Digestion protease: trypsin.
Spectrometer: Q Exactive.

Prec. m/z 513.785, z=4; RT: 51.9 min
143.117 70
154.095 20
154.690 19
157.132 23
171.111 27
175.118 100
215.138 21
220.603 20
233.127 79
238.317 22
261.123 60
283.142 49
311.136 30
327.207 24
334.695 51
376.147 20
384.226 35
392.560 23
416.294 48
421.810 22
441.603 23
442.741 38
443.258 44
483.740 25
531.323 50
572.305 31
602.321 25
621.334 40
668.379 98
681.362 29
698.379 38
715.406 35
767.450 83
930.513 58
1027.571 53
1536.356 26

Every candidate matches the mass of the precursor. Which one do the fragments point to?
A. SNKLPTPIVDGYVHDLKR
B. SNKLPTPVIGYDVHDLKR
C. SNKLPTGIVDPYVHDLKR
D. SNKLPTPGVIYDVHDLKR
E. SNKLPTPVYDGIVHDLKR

Chosen: C (SNKLPTGIVDPYVHDLKR). The matched b and y ions number 9 for A, 8 for B, 12 for C, 8 for D and 8 for E.

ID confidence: firm, 99%
Assigned peaks: y1 at 175.118 | y5 at 668.379 | y6 at 767.450 | internal-PY-CO at 233.127 | internal-GI-CO at 143.117 | internal-PY at 261.123 | y7 at 930.513 | y8 at 1027.571 | y5^2+ at 334.695 | y4 at 531.323 | y3 at 416.294 | b4 at 443.258 | y10^2+ at 621.334 | b7 at 698.379 | y6^2+ at 384.226 | b7-NH3 at 681.362 | internal-GI at 171.111 | internal-DPY at 376.147